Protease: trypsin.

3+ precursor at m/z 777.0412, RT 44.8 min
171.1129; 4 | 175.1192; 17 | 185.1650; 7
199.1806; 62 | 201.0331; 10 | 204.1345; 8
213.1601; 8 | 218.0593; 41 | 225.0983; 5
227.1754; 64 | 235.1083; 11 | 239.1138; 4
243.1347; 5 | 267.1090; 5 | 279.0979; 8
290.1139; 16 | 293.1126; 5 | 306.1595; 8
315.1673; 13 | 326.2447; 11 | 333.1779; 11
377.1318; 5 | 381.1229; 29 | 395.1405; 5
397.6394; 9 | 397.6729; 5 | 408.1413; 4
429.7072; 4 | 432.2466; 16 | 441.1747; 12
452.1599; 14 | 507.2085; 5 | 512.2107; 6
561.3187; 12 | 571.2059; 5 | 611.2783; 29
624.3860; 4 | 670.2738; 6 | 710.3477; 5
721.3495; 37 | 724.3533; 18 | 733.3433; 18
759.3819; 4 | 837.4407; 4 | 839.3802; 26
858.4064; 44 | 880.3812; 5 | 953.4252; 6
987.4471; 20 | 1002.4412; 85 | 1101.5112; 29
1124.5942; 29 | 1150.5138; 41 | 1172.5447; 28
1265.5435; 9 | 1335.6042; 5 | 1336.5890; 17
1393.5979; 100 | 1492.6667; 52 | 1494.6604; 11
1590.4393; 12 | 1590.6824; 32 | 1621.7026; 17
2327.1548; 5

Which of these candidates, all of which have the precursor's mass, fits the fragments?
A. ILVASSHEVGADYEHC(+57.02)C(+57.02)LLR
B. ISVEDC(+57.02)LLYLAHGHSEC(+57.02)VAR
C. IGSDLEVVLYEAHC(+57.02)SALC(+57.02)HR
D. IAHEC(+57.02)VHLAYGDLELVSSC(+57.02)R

A, i.e. ILVASSHEVGADYEHC(+57.02)C(+57.02)LLR.

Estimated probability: 0.99
Peak assignments:
175.1192 y1 +R
561.3187 y4 +C(+57.02)LL
721.3495 y5 +C(+57.02)
858.4064 y6 +H
429.7072 y6(2+)
987.4471 y7 +E
1150.5138 y8 +Y
1265.5435 y9 +D
1336.5890 y10 +A
1393.5979 y11 +G
1492.6667 y12 +V
1621.7026 y13 +E
1002.4412 y17(2+)
227.1754 b2 +IL
326.2447 b3 +V
837.4407 b8
199.1806 a2
171.1129 int. VA
185.1650 int. LV-CO
213.1601 int. LV
225.0983 int. SH
239.1138 int. HE-CO
267.1090 int. HE
279.0979 int. DY
293.1126 int. YE
408.1413 int. DYE
441.1747 int. SSHE